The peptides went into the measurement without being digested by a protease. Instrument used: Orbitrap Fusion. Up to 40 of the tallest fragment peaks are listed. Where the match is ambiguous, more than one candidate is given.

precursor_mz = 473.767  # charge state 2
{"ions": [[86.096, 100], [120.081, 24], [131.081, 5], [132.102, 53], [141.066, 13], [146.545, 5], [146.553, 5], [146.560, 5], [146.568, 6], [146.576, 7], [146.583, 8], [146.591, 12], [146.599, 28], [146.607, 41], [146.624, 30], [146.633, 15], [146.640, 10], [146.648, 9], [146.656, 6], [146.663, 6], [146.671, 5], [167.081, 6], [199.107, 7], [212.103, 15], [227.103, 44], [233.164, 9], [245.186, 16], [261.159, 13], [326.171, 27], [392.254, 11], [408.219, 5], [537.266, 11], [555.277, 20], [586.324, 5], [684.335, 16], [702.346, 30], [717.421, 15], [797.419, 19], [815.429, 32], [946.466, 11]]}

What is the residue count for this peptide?
Residues: 9.

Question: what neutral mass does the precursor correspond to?
By the relation M = (m/z − 1.00728) × 2, M is 945.519 Da.

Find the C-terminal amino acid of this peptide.
The residue is leucine or isoleucine (L/I).

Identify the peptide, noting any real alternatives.
GTAPEVFLL
Conf.: very strong, 98%
Could also be: n/a

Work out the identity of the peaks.
86.096 -> imm L/I, 132.102 -> y1, 227.103 -> int PE, 815.429 -> b8, 702.346 -> b7, 326.171 -> int PEV, 120.081 -> imm F, 555.277 -> b6, 797.419 -> b8-H2O, 245.186 -> y2, 684.335 -> b7-H2O, 717.421 -> y6, 212.103 -> b3-H2O, 141.066 -> b2-H2O, 261.159 -> int FL, 537.266 -> b6-H2O, 392.254 -> y3, 233.164 -> int FL-CO, 199.107 -> int PE-CO, 586.324 -> int PEVFL, 131.081 -> a2

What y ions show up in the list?
y1, y2, y3 and y6.

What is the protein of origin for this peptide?
Tyrosine-protein phosphatase non-receptor type 13 (PTPN13, Q12923), residues 1576 to 1584.

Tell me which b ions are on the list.
b6, b7 and b8.

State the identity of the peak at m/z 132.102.
The ion y1 gives the peak at m/z 132.102; it corresponds to the last residue (L), charge 1+.